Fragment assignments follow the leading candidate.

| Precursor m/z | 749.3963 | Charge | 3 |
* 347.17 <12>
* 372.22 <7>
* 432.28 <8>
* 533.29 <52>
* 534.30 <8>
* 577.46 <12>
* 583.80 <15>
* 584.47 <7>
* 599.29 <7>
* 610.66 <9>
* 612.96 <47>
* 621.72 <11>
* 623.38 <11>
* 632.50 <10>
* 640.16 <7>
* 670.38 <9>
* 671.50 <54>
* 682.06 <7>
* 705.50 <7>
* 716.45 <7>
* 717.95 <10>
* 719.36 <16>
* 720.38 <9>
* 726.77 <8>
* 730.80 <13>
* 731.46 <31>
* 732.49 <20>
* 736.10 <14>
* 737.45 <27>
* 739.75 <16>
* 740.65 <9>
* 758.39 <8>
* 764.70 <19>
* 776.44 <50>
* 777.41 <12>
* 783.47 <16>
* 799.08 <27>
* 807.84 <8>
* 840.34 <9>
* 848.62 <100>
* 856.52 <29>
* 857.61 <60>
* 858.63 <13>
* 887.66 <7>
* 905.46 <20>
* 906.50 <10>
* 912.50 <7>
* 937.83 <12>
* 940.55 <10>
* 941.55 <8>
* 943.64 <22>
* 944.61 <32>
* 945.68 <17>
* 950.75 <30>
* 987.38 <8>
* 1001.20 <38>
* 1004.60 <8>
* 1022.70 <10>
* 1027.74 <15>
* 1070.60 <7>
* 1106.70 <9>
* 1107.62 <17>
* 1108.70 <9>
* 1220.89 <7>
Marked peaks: 347.17 (y3+) | 533.29 (y4+) | 632.50 (y5+) | 719.36 (y6+) | 776.44 (y7+) | 905.46 (y8+) | 1004.60 (y9+) | 599.29 (b7+) | 670.38 (b8+) | 783.47 (b9+) | 1070.60 (b12+) | 621.72 (b14++) | 671.50 (b15++) | 736.10 (b16++) | 764.70 (b17++) | 807.84 (b18++) | 857.61 (b19++) | 950.75 (b20++) | 1001.20 (b21++) | 758.39 (y7-H2O+) | 943.64 (y19-H2O++) | 1022.70 (y21-H2O++) | 577.46 (b13-H2O++) | 612.96 (b14-H2O++) | 799.08 (b18-H2O++) | 848.62 (b19-H2O++) | 1027.74 (b22-H2O++) | 372.22 (a5+) | 534.30 (y4+ isotope) | 720.38 (y6+ isotope) | 777.41 (y7+ isotope) | 906.50 (y8+ isotope)
Possible identities: {"LAASGQAALSTVTAVEGSVWTAR": "secure"}
Modified residues: none | Molecular formula: C97H160N28O33 | Calculated mass: 2245.1703 Da | Mass error: -1.4 ppm | Share of listed intensity explained: 64% | Bonds covered: 12 of 22 | Observed mass: 2245.167 Da | Order not shown by the fragments: L1-A7, S10-V12, T13-A14, A22-R23

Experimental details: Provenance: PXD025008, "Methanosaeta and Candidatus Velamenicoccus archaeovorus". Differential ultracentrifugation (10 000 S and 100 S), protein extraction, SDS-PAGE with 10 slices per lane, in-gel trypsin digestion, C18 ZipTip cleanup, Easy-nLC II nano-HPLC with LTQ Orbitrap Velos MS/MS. Recorded for this sample: run type: fraction series; organism: Methanosaeta and Candidatus Velamenicoccus archaeovorus (enrichment culture); material: cells; medium: methanogenic medium with limonene as carbon source; extract: 10 000 S pellet (10kS cells); fraction: gel slice 01. Digestion was done with trypsin. Fragment spectra were generated by CID and measured on LTQ Orbitrap Velos. MS2 resolution: low (0.5 m/z tolerance).